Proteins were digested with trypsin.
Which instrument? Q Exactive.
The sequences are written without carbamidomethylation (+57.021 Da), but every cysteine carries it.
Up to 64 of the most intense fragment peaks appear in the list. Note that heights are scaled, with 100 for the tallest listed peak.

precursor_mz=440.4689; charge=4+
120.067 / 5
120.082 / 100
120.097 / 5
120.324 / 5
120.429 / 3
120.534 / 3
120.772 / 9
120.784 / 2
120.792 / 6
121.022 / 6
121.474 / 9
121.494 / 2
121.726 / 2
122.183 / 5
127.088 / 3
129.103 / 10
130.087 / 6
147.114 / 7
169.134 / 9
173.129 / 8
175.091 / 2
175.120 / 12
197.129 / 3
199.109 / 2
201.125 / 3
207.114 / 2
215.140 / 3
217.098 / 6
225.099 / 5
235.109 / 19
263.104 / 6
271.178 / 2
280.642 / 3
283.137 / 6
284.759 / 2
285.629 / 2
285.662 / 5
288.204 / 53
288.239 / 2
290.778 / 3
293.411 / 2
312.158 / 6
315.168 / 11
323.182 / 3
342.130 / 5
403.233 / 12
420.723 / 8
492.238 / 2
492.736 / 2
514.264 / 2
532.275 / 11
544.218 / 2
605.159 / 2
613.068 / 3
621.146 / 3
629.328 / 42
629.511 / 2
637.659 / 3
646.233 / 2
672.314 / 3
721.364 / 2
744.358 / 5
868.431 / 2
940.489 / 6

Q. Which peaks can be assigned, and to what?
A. y1 (175.120), y2 (288.204), y3 (403.233), y4 (532.275), y5 (629.328), y5++ (315.168), y6 (744.358), b2 (263.104), y2-NH3 (271.178), y4-H2O (514.264), a2 (235.109), internal-PV-CO (169.134), internal-PV (197.129), internal-SH (225.099), internal-PVD (312.158), internal-HGK (323.182), internal-DPE (342.130), imm. F (120.082)

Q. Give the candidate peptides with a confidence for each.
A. FDFSHGKPVDPEDLR
How sure: 99%

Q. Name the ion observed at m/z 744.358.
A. The signal at m/z 744.358 corresponds to y6, namely the last 6 residues (DPEDLR), charge 1+.